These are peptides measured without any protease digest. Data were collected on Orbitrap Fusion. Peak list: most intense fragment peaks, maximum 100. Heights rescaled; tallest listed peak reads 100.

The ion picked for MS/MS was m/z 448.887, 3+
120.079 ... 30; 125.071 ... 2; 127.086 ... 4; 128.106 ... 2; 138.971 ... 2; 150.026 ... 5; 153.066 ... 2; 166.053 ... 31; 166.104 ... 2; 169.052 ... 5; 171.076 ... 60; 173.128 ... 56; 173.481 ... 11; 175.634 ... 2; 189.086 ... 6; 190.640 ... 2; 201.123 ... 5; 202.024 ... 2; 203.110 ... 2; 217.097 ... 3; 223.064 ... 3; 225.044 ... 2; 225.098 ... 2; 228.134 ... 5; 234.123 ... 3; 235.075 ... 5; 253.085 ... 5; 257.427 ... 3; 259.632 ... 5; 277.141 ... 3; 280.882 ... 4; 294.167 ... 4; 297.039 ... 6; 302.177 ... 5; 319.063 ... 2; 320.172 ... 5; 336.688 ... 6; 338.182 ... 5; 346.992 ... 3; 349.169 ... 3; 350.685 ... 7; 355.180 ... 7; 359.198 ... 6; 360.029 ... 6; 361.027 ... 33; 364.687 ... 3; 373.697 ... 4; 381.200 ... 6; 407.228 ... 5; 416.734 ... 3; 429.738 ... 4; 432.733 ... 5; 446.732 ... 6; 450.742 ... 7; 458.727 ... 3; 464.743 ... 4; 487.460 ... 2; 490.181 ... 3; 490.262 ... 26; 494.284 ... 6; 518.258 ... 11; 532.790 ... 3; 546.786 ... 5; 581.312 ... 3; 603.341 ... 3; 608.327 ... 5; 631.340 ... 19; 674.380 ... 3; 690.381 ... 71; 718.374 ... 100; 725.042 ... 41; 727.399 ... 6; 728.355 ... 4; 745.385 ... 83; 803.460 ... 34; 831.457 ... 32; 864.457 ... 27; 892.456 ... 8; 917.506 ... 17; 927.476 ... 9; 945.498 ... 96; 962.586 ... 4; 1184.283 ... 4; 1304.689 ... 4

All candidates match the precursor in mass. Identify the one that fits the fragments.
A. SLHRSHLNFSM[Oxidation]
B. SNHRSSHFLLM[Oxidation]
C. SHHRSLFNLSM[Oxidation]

The answer is A, SLHRSHLNFSM[Oxidation]. Compare the matched b and y ions: 10 for A, 1 for B and 7 for C.

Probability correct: 0.99
Peak labels: y1 at 166.053 | y2 at 253.085 | b2 at 201.123 | b3 at 338.182 | b4 at 494.284 | b5 at 581.312 | b6 at 718.374 | b7 at 831.457 | b8 at 945.498 | b9 2+ at 546.786 | y2-CH4SO at 189.086 | y2-H2O at 235.075 | b3-H2O at 320.172 | b6-H2O 2+ at 350.685 | b7-H2O 2+ at 407.228 | b8-NH3 2+ at 464.743 | a2 at 173.128 | a6 at 690.381 | a7 at 803.460 | a8 at 917.506 | HRS internal at 381.200 | HRSH internal at 518.258 | Imm-F at 120.079